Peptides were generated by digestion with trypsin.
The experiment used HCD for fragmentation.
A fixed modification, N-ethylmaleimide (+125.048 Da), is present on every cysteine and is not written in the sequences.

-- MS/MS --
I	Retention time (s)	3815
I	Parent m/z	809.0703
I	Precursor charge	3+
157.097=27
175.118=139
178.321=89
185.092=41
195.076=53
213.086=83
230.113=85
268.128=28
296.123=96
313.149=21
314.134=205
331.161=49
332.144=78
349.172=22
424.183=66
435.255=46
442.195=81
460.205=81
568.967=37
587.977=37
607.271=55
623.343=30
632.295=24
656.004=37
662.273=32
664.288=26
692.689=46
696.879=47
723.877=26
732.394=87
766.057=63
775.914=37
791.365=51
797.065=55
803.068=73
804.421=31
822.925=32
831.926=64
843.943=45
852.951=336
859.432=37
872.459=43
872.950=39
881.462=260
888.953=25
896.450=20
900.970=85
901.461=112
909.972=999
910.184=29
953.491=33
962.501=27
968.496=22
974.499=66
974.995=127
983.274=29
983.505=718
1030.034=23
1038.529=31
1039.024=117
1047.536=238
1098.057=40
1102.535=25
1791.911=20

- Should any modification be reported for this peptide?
  Yes: acetylation on the N-terminus.

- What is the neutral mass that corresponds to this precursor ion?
  In daltons, 2424.189, from (m/z − 1.00728) × 3.

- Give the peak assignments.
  {"175.118": "y1", "435.255": "y7^2", "623.343": "y11^2", "696.879": "y12^2", "732.394": "y13^2", "775.914": "y14^2", "804.421": "y15^2", "852.951": "y16^2", "881.462": "y17^2", "909.972": "y18^2", "983.505": "y19^2", "1047.536": "y20^2", "1098.057": "y21^2", "766.057": "y22^3", "332.144": "b3", "460.205": "b4", "607.271": "b5", "664.288": "b6", "723.877": "y13-NH3^2", "843.943": "y16-H2O^2", "872.459": "y17-H2O^2", "872.950": "y17-NH3^2", "900.970": "y18-H2O^2", "901.461": "y18-NH3^2", "974.499": "y19-H2O^2", "974.995": "y19-NH3^2", "1038.529": "y20-H2O^2", "1039.024": "y20-NH3^2", "213.086": "b2-H2O", "314.134": "b3-H2O", "442.195": "b4-H2O", "803.068": "precursor-H2O^3", "157.097": "PS-CO internal", "185.092": "PS internal", "230.113": "TQ internal", "313.149": "PGSA internal", "331.161": "TTQ internal"}

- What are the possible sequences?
  #1 [Acetyl]-STTQFGGPGSAFSFAAPTRPSRR: very high